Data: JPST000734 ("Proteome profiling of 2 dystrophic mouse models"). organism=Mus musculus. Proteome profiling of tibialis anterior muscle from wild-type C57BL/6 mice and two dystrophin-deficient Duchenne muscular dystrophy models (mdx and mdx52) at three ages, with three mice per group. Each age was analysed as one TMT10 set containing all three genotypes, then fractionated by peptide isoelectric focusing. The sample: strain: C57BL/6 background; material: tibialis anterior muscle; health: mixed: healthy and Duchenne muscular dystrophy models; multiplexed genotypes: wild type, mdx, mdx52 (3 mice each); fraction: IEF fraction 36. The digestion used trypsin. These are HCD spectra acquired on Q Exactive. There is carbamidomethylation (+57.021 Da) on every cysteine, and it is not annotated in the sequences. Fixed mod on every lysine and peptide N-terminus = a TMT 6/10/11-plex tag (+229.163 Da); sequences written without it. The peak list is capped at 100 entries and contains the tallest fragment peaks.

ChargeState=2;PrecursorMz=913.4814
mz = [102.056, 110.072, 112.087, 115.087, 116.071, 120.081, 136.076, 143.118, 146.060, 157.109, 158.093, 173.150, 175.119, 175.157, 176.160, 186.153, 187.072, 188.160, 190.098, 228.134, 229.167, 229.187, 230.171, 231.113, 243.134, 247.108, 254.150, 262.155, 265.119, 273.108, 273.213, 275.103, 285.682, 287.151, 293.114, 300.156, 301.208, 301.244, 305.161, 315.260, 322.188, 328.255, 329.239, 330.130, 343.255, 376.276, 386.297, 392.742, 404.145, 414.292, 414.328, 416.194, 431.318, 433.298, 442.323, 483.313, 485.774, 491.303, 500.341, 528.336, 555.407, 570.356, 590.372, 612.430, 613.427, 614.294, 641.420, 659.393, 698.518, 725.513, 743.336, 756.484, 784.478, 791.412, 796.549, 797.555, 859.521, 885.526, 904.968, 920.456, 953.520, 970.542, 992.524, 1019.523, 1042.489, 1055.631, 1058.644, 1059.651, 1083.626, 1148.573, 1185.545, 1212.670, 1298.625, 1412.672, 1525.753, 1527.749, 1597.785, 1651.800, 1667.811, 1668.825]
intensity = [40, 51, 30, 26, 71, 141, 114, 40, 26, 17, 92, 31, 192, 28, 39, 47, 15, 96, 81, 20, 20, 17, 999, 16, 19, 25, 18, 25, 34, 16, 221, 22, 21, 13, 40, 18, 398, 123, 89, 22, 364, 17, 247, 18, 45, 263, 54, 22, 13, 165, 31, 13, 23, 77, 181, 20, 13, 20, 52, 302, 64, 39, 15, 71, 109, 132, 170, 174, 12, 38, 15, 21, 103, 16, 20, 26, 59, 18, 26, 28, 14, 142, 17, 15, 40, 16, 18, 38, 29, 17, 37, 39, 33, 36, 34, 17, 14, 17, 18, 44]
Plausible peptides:
1. ALNLE(+14.02)EGIEYEFR, 0.90
Molecular formula: C80[13C]4H129N18[15N]O26; Theoretical neutral mass: 1824.9461 Da; Mass error: +1.2 ppm; Matched intensity: 63%; From protein: Titin (Ttn, A2ASS6); Residues: 25273-25285; Species: Mus musculus; Observed mass: 1824.948 Da; Order not fixed by the main ion series: E6-G7, Y10-E11
Ion assignments:
ion	m/z
y1	175.12
y2	322.19
y4	614.29
y5	743.34
y8	1042.49
y9	1185.55
y10	1298.63
y11	1412.67
y12	1525.75
b1	301.21
b2	414.29
b3	528.34
b4	641.42
b5	784.48
b7	970.54
b8	1083.63
b9	1212.67
y1-H2O	157.11
y1-NH3	158.09
y2-NH3	305.16
b7-NH3	953.52
a1	273.21
a2	386.30
a3	500.34
a4	613.43
a5	756.48
a8	1055.63
precursor-NH3²⁺	904.97
internal-EG	187.07
internal-LN	228.13
internal-IE	243.13
internal-EY-CO	265.12
internal-E(+14.02)E	273.11
internal-EY-H2O	275.10
internal-EY	293.11
internal-EGI	300.16
internal-E(+14.02)EG	330.13
E immonium	102.06
R-NH3 immonium	112.09
F immonium	120.08
Y immonium	136.08
whole tag	230.17